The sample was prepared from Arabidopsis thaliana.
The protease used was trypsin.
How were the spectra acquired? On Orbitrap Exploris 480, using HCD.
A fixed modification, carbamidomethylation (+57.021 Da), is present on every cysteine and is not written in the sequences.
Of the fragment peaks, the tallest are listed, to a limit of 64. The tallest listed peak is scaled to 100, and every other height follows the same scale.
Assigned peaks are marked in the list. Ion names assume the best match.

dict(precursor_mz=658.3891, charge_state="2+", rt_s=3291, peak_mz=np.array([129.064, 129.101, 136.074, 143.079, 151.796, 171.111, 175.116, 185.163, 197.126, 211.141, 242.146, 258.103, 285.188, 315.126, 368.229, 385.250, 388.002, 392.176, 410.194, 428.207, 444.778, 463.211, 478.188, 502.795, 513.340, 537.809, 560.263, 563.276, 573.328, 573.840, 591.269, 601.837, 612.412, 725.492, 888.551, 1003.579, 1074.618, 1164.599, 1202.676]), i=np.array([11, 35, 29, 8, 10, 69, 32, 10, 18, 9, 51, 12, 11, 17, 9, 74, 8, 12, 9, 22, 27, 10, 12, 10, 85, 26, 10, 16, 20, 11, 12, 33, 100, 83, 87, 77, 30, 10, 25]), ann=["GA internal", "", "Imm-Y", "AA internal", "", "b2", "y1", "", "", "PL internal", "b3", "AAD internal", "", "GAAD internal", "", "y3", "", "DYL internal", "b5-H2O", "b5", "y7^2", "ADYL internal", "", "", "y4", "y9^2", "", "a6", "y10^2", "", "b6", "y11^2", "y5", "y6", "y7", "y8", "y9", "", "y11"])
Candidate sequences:
  LGAADYLVKPLR (0.99)
Elemental formula: C61H102N16O16 | Precursor error: -1.8 ppm | Cleavages seen: 10 of 11 | Neutral mass: 1314.764 Da | Stretches of unproven order: P10-L11